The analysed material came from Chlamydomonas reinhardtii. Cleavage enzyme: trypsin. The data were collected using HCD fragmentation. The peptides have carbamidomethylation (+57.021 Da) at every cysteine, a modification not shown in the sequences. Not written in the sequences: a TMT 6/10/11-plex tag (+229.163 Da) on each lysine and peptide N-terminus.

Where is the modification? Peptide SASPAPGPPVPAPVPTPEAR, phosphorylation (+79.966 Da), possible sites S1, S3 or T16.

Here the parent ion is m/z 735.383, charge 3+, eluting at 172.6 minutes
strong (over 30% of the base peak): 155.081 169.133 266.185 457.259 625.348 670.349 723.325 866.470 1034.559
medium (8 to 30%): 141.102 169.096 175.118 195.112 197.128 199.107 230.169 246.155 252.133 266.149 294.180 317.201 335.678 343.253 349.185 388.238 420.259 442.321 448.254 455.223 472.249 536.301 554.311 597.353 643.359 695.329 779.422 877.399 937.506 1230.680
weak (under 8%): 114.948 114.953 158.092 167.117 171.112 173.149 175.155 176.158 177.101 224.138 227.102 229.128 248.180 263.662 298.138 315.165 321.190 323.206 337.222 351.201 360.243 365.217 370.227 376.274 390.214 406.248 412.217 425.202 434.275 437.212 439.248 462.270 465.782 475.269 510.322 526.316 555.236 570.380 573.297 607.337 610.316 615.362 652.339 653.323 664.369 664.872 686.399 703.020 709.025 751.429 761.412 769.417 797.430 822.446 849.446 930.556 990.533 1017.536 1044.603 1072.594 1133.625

The residue carrying it is S3: SAS(ph)PAPGPPVPAPVPTPEAR. The modification must be on S3, not on S1, to fit b1 at 317.201 and b2 at 388.238. The modification must be on S3, not on T16, to fit y6 at 670.349, b5 at 723.325 and y10 at 1034.559.

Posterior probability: 99%
What each peak is: 1034.559 y10 | 457.259 b3-H3PO4 | 670.349 y6 | 625.348 b5-H3PO4 | 723.325 b5 | 169.133 int PV-CO | 866.470 y8 | 155.081 int PG | 448.254 int PGPPV | 779.422 b7-H3PO4 | 294.180 int PPV | 252.133 int PGP | 695.329 a5 | 246.155 y2 | 349.185 int PGPP | 197.128 int PV | 472.249 y4 | 169.096 int PA | 230.169 cleaved tag | 455.223 y4-NH3 | 141.102 int PA-CO | 554.311 b4-H3PO4 | 1230.680 y12 | 877.399 b7 | 335.678 y6^2 | 388.238 b2 | 317.201 b1 | 175.118 y1 | 195.112 int PP | 266.149 int PAP | 199.107 int PT | 937.506 y9 | 171.112 int PT-CO | 653.323 y6-NH3 | 365.217 int PVPA | 1072.594 b10-H3PO4 | 227.102 int PE | 555.236 b3 | 664.872 y13^2 iso1 | 769.417 y7 | 351.201 int GPPV | 360.243 a2 | 664.369 y13^2 | 298.138 int PEA | 1133.625 y11 | 652.339 y6-H2O | 167.117 int PP-CO | 462.270 int PPVPA | 158.092 y1-NH3 | 573.297 y5 | 1017.536 y10-NH3 | 229.128 y2-NH3 | 425.202 int PTPE | 370.227 b2-H2O | 849.446 y8-NH3